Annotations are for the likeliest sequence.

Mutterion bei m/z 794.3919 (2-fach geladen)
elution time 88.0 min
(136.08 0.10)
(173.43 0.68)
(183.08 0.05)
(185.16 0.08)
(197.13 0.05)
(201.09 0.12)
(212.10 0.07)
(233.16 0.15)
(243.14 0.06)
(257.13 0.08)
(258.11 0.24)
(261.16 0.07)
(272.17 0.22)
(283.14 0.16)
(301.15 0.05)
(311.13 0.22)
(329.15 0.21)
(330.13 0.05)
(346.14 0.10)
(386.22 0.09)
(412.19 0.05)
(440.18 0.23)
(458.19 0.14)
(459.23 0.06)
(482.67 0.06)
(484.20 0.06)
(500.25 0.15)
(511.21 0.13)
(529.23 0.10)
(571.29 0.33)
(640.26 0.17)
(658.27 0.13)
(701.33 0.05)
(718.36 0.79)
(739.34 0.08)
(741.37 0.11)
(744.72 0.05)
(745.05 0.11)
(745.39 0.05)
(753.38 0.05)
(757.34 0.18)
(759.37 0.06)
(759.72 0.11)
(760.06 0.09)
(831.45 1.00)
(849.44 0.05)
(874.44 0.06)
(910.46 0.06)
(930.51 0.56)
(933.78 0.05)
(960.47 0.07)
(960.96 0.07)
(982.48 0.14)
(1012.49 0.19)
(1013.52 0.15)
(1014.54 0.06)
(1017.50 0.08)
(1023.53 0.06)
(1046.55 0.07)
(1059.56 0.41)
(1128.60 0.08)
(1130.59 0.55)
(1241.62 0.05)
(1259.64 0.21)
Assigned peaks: 272.17 -> y2 +PR; 386.22 -> y3 +N; 500.25 -> y4 +N; 571.29 -> y5 +A; 718.36 -> y6 +F; 831.45 -> y7 +I; 930.51 -> y8 +V; 1059.56 -> y9 +E; 1130.59 -> y10 +A; 1259.64 -> y11 +E; 201.09 -> b2 +EA; 258.11 -> b3 +G; 329.15 -> b4 +A; 458.19 -> b5 +E; 529.23 -> b6 +A; 658.27 -> b7 +E; 757.34 -> b8 +V; 701.33 -> y6-NH3; 1241.62 -> y11-H2O; 183.08 -> b2-H2O; 311.13 -> b4-H2O; 440.18 -> b5-H2O; 511.21 -> b6-H2O; 640.26 -> b7-H2O; 301.15 -> a4; 212.10 -> int(NP); 233.16 -> int(IF-CO); 261.16 -> int(IF); 330.13 -> int(EAE)
Hits:
1. EAGAEAEVIFANNPR | 99%
PTMs: none | Molecular formula: C68H106N20O24 | Monoisotopic mass: 1586.7689 Da | Share of listed intensity explained: 66% | Backbone bonds with an ion: 12 of 14 | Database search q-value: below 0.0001 | Protein: F420-0--gamma-glutamyl ligase (ABID13_003784, A0A3E2VPT2) | Organism: Enterocloster citroniae | Observed mass: 1586.769 Da

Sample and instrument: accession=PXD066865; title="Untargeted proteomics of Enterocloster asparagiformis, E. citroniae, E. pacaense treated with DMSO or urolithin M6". The sample: material: cell lysate; treatment: vehicle (DMSO); time: 4 h. enzyme=trypsin. Instrument | Orbitrap Fusion.